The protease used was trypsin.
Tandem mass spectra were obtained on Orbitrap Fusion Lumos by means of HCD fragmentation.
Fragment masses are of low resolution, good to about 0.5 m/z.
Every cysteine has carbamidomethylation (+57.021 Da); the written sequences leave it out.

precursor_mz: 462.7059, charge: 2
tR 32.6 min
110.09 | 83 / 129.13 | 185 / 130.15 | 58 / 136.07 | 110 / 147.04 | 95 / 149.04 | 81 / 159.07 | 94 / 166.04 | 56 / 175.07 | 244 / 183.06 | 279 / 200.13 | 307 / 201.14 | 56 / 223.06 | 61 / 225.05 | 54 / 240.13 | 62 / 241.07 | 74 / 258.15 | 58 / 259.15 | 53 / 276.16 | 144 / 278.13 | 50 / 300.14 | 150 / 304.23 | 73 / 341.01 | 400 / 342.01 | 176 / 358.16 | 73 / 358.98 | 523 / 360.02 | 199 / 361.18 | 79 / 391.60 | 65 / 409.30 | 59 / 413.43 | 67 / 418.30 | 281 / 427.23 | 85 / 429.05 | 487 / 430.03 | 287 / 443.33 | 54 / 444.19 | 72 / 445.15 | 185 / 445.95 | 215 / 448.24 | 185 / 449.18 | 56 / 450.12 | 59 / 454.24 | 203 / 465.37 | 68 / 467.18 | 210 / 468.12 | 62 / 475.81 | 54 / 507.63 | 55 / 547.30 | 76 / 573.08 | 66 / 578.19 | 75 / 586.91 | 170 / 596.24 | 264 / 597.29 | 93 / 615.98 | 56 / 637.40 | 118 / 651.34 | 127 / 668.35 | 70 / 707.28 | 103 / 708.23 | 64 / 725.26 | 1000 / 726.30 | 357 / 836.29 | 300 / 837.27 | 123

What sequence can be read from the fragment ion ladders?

Neutral mass 923.397 Da (precursor m/z 462.7059, 2+).

y series, read from the C-terminus, beginning at water plus a proton (19.018):
y1 175.07: +156.05 = R
y2 304.23: +129.16 = E
y3 467.18: +162.95 = Y
y4 596.24: +129.06 = E
y5 725.26: +129.02 = E
What remains between the final y ion and the whole peptide (MH+)? 199.14 = perhaps A + K/Q (order unknown)

Partial sequence: {199.14}EEYER.

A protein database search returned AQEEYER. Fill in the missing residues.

Gap 199.14 -> AQ (199.096)
Calculated mass 923.398 Da; observed 923.397 Da.

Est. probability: 0.99
Assignments: {"Imm-Y": 136.07, "y1": 175.07, "b2-NH3": 183.06, "b2": 200.13, "y2": 304.23, "y6-H2O²⁺": 418.30, "y6²⁺": 427.23, "y3-NH3": 450.12, "y3": 467.18, "y3 iso1": 468.12, "y4-H2O": 578.19, "y4": 596.24, "y4 iso1": 597.29, "y5-H2O": 707.28, "y5": 725.26, "y5 iso1": 726.30, "y6-NH3": 836.29, "y6-NH3 iso1": 837.27}